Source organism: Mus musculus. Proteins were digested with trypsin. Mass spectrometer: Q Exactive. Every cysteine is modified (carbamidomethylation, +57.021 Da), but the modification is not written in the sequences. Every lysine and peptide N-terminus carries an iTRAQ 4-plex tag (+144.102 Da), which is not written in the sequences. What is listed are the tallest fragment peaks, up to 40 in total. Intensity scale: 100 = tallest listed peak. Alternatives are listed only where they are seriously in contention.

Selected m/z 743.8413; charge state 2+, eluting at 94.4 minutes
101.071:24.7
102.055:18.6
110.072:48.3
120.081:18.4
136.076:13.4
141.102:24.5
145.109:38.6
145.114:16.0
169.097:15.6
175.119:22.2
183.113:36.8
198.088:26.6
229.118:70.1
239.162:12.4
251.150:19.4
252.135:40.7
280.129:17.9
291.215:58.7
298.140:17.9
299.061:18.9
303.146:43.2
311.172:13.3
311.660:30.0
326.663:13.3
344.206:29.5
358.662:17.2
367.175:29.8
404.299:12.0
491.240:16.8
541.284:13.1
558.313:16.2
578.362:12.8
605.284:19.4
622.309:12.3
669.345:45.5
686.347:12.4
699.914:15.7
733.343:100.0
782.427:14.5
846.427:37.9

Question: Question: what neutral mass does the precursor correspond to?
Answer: The m/z less the proton mass (1.00728), all multiplied by 2, is 1485.668 Da.

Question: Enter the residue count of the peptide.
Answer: 11 residues in total.

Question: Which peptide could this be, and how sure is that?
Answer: AQM[Oxidation]NQIQS[Phospho]VEV
Confidence: 0.99
Other possibilities: none found

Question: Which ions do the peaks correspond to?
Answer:
m/z 101.071: imm. Q
m/z 102.055: imm. E
m/z 145.109: whole tag
m/z 229.118: y2-H2O+
m/z 344.206: b2+
m/z 491.240: b3+
m/z 541.284: b4-CH4SO+
m/z 605.284: b4+
m/z 669.345: b5-CH4SO+
m/z 733.343: b5+
m/z 782.427: b6-CH4SO+
m/z 846.427: b6+

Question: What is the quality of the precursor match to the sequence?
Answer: The calculated m/z comes out at 743.8401, for an error of +1.6 ppm.

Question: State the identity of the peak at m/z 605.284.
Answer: At m/z 605.284 the ion is b4+, which denotes the first 4 residues (AQMN), charge 1+.

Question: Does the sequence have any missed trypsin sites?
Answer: Zero.

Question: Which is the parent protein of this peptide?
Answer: Ephrin type-B receptor 2 (Ephb2, P54763), residues 976 to 986.